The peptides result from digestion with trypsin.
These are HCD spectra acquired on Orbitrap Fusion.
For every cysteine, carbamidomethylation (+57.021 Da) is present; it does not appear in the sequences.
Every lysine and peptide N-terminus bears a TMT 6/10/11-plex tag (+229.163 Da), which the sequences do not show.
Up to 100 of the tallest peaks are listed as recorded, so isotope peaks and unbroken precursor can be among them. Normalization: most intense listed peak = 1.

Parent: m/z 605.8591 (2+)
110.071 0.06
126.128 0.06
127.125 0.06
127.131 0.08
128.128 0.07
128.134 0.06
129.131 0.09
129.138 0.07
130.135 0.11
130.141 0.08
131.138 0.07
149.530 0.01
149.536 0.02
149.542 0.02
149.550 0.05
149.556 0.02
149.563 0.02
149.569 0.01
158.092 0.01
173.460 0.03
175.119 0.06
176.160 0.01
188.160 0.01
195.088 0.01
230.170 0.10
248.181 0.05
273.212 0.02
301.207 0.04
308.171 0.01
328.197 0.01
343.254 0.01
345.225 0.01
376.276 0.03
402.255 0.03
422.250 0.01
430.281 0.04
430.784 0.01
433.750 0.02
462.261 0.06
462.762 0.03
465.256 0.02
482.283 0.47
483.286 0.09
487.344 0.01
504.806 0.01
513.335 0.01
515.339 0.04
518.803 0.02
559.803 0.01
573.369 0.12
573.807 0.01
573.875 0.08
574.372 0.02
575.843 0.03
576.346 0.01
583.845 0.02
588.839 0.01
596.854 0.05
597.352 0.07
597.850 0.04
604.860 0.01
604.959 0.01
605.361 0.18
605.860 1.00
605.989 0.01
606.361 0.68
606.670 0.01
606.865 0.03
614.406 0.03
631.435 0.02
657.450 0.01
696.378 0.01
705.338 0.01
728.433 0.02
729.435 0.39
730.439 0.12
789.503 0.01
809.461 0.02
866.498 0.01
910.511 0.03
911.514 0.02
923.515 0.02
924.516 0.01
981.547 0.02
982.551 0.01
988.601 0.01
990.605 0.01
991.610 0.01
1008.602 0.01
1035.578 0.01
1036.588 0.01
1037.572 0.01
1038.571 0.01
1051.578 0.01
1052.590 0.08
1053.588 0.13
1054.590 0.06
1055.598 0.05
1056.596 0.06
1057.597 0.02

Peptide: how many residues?
9 residues in total.

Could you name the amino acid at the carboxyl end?
Arginine [R].

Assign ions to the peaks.
imm. H at 110.071, reporter at 126.128, reporter at 127.125, reporter at 127.131, reporter at 128.128, reporter at 128.134, reporter at 129.131, reporter at 129.138, reporter at 130.135, reporter at 130.141, reporter at 131.138, y1-NH3 at 158.092, y1 at 175.119, int HG at 195.088, intact tag at 230.170, a1 at 273.212, b1 at 301.207, int HGI at 308.171, y3-NH3 at 328.197, y3 at 345.225, b2 at 402.255, b6^2 at 433.750, b7^2 at 462.261, b7^2 isotope at 462.762, y4-NH3 at 465.256, y4 at 482.283, y4 isotope at 483.286, a3 at 487.344, b3 at 515.339, b8^2 at 518.803, precursor-H2O^2 at 596.854, precursor-H2O^2 isotope at 597.352, precursor-H2O^2 2nd isotope at 597.850, precursor^2 at 605.860, precursor^2 isotope at 606.361, precursor^2 2nd isotope at 606.865, b4 at 614.406, y6 at 696.378, b5 at 729.435, b5 isotope at 730.439, y7 at 809.461, b6 at 866.498, y8 at 910.511, y8 isotope at 911.514, b7 at 923.515, b7 isotope at 924.516

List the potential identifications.
ATLVDHGIR (99%)